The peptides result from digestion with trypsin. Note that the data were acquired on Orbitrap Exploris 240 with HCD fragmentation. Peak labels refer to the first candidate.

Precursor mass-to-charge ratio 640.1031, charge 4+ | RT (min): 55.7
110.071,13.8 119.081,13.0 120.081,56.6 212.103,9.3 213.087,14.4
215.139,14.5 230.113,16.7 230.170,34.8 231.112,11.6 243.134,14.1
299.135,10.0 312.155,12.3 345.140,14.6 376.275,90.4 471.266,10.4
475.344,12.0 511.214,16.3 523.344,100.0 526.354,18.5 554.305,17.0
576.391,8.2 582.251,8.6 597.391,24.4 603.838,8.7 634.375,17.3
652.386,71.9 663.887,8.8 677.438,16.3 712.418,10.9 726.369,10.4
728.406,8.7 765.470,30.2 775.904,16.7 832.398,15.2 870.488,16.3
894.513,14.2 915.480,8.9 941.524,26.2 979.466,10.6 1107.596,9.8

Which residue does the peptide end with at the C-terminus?
K (lysine).

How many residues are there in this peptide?
Length: 19 residues.

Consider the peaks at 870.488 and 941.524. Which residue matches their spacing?
The observed gap, 71.036, agrees with the residue mass of alanine (A), 71.037.

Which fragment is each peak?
{"Imm-F": 120.081, "b2-H2O": 212.103, "b2-NH3": 213.087, "int LE-CO": 215.139, "b2": 230.113, "intact tag": 230.170, "int LE": 243.134, "int PNS": 299.135, "int PDV": 312.155, "b3": 345.140, "y1": 376.275, "b7++": 471.266, "int PNSPD": 511.214, "y2": 523.344, "int PAK[+229.1629]": 526.354, "int PAK[+229.1629]A": 597.391, "y3-H2O": 634.375, "y3": 652.386, "b12++": 726.369, "y4": 765.470, "b13++": 775.904, "b6": 870.488, "y5": 894.513, "b7": 941.524}

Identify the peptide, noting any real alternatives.
TQDPAK[+229.1629]APNSPDVLEIEFK[+229.1629] (0.99)

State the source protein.
Argininosuccinate synthase (Ass1, P16460), residues 210 to 228.

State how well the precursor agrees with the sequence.
With a calculated m/z of 640.1033, the error comes to -0.3 ppm.